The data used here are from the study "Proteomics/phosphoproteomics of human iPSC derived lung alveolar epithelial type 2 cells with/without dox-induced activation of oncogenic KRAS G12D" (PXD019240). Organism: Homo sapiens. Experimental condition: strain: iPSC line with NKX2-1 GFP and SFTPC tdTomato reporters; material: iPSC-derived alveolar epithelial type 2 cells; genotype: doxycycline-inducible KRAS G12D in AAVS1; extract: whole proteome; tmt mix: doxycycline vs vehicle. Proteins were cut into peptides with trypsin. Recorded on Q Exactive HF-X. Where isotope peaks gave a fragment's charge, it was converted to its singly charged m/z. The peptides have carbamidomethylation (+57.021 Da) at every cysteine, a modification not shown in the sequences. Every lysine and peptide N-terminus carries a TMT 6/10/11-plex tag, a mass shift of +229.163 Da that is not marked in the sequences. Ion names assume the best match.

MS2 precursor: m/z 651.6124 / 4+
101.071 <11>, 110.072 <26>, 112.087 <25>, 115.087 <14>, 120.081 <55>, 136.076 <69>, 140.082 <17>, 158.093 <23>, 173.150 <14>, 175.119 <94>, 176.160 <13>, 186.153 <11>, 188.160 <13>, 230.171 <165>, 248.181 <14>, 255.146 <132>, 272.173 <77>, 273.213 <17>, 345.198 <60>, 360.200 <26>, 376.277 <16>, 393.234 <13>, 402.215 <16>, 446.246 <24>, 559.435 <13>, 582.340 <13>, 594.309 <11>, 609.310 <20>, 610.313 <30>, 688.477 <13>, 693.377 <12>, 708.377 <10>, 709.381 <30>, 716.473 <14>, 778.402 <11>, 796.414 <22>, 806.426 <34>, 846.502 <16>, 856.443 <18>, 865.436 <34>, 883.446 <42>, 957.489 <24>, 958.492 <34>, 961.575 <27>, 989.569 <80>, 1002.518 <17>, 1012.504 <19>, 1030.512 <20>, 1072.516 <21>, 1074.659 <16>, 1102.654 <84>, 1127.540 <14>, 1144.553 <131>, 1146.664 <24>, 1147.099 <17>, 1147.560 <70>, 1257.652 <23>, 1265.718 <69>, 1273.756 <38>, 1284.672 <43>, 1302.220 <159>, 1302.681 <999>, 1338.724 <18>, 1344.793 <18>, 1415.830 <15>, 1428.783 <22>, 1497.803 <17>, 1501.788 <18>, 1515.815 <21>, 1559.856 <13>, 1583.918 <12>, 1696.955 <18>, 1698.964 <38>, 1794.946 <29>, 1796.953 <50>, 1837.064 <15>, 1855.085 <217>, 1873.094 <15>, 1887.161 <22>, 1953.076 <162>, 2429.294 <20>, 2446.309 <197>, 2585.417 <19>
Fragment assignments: 175.12 y1 | 360.20 y3 | 846.50 y5 | 1338.72 y9 | 1501.79 y10 | 716.47 b2 | 989.57 b5 | 1102.65 b6 | 1265.72 b7 | 1428.78 b8 | 1515.82 b9 | 158.09 y1-NH3 | 1497.80 b9-H2O | 559.44 a1 | 688.48 a2 | 961.58 a5 | 1074.66 a6 | 1302.22 prec^2+ | 101.07 immonium Q | 112.09 immonium R-NH3 | 136.08 immonium Y | 230.17 intact tag
Candidate: KESGELYYSIEKEGQR (0.99)
PTMs: only the fixed ones; Elemental formula: C107[13C]12H190N25[15N]3O36; Calculated mass: 2602.4211 Da; Intensity explained: 24%; Backbone bonds with an ion: 9 of 15; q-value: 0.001; From protein: TP53-binding protein 1 (TP53BP1, Q12888); Residues: 1563-1578; Protein's organism: Homo sapiens; Precursor neutral mass: 2602.420 Da